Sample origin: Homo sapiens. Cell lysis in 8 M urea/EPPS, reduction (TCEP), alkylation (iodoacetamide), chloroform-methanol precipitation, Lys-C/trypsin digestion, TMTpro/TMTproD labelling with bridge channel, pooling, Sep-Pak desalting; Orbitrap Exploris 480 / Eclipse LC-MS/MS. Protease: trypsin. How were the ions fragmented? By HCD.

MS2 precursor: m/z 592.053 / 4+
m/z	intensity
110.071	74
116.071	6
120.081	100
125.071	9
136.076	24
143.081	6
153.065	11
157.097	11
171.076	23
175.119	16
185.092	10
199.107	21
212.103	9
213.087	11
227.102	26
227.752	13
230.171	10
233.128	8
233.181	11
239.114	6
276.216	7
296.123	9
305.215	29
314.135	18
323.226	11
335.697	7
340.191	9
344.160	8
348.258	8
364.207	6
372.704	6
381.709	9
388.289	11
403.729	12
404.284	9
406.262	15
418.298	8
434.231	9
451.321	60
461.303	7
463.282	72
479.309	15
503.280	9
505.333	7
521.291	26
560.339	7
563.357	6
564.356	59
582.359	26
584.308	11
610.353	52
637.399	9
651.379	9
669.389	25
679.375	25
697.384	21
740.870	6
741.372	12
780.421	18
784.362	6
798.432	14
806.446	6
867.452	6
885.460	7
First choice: [TMTpro]-TGFSTSPESPYTHW[Dioxidation]K[TMTpro], good, 90%
Chemical formula: C95[13C]14H159N21[15N]4O33
Calculated monoisotopic mass: 2364.1883 Da
Explained intensity: 64%
Bond coverage: 10 of 14
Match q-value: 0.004
From protein: Protein arginine N-methyltransferase 1 (PRMT1, Q99873)
Location: 299-313
Precursor neutral mass: 2364.183 Da
Order not fixed by the main ion series: P7-S9, P10-T12
Assigned peaks:
| m/z | ion |
|---|---|
| 110.071 | immonium H |
| 120.081 | immonium F |
| 136.076 | immonium Y |
| 157.097 | internal-SP-CO |
| 185.092 | internal-SP |
| 199.107 | internal-PE-CO |
| 227.102 | internal-PE |
| 239.114 | internal-TH |
| 296.123 | internal-SPE-H2O |
| 305.215 | cleaved tag |
| 314.135 | internal-SPE |
| 403.729 | y3^2 |
| 406.262 | b1 |
| 451.321 | y1 |
| 463.282 | b2 |
| 582.359 | a3 |
| 584.308 | y6^2 |
| 610.353 | b3 |
| 651.379 | y2-H2O |
| 669.389 | y2 |
| 679.375 | b4-H2O |
| 697.384 | b4 |
| 740.870 | y9^2 |
| 780.421 | b5-H2O |
| 798.432 | b5 |
| 806.446 | y3 |
| 867.452 | b6-H2O |
| 885.460 | b6 |